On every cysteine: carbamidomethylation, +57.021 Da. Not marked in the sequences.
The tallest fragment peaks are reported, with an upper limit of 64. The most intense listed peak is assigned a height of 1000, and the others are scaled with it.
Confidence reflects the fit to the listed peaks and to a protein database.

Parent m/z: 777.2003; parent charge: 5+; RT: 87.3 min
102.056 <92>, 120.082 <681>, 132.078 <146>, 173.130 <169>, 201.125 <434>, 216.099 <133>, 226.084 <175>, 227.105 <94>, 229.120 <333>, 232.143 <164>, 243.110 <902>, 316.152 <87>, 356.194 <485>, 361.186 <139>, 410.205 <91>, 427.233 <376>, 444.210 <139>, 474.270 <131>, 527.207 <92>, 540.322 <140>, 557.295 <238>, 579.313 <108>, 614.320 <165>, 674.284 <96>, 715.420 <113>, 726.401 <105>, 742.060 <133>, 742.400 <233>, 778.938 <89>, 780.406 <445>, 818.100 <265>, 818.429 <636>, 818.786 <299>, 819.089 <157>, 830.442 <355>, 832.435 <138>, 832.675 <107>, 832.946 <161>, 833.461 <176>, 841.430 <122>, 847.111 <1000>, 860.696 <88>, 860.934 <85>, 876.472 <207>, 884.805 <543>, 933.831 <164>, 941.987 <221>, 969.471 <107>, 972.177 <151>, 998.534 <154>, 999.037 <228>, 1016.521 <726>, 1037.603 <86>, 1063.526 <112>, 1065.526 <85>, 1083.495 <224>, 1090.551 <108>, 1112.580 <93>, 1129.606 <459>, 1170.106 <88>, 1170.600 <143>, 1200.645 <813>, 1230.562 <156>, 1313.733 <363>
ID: VESGALGPEENFLSLDDILMSHEKLPVRTETAMPR (secure)
Formula: C168H273N45O56S2
Precursor error: +8.0 ppm
Bonds covered: 18 of 34
Source protein: DNA replication complex GINS protein PSF3 (GINS3, Q9BRX5)
Species: Homo sapiens
Precursor neutral mass: 3880.965 Da
Order not shown by the fragments: V1-E2, P8-E10, D17-I18, H22-L25, P26-R35
Peak annotations: immonium E 102.056, immonium F 120.082, a2 201.125, SGA internal 216.099, PE internal 227.105, b2 229.120, b3 316.152, b5 444.210, b6 557.295, y10 2+ 579.313, b7 614.320, y19 3+ 742.060, y19 3+ M+1 742.400, y20 3+ 780.406, y21 3+ 818.100, y21 3+ M+1 818.429, y14 2+ 832.946, y22 3+ 847.111, y15 2+ 876.472, y23 3+ 884.805, y24 3+ 933.831, y16 2+ 941.987, b10 969.471, y17 2+ 998.534, y17 2+ M+1 999.037, b11 1083.495, y19 2+ 1112.580, y20 2+ 1170.106, y31 3+ 1170.600, b12 1230.562

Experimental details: The biological source of the sample is Homo sapiens. Sample conditions: extract: whole proteome; method: triplex SILAC (light/medium/heavy), basic reversed-phase fractionation, Q Exactive; silac mix: light DMSO, medium lenalidomide 1 uM, heavy lenalidomide 10 uM; fraction: 16. enzyme=trypsin. Fragmentation used: HCD.